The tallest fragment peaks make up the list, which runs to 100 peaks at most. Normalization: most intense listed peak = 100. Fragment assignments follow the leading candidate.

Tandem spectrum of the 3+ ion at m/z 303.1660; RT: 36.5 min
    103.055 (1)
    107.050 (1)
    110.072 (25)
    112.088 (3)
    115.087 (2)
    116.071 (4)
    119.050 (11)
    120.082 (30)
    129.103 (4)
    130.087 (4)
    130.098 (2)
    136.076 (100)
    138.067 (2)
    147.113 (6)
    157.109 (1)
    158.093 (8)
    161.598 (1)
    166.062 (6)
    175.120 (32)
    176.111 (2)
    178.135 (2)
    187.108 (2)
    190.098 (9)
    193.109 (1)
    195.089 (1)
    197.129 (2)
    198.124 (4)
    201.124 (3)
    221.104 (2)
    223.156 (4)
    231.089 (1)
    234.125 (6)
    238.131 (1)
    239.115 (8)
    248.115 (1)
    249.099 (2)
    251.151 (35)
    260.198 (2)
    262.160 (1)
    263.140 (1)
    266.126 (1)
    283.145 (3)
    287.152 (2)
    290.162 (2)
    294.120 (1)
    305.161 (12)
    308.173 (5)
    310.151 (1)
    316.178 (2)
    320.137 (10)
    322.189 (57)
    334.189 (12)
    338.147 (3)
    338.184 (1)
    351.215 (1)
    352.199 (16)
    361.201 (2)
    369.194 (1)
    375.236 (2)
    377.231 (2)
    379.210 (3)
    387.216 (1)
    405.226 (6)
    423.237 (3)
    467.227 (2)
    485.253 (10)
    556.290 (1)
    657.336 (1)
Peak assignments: 136.08 (imm Y); 322.19 (y2); 251.15 (b2); 175.12 (y1); 120.08 (imm F); 110.07 (imm H); 352.20 (b3); 305.16 (y2-17); 334.19 (b3-18); 485.25 (y3); 239.12 (int HT); 158.09 (y1-17); 405.23 (b4-18); 223.16 (a2); 112.09 (imm R-17); 423.24 (b4); 221.10 (int HT-18); 310.15 (int HTA); 157.11 (y1-18); 657.34 (y5); 556.29 (y4); 161.60 (y2^2)
Plausible peptides:
* LHTAYFR - 95%
PTMs: none
Calculated mass: 906.4712 Da
Share of listed intensity explained: 74%
Bonds covered: 5 of 6
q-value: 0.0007
Residues whose order the peaks leave open: L1-H2

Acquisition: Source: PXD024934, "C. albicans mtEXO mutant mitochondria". The specimen is from Candida albicans. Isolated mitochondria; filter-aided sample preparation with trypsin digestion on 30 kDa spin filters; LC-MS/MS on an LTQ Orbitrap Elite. Peptides were generated by digestion with trypsin. Spectra were recorded on LTQ Orbitrap Elite using HCD fragmentation.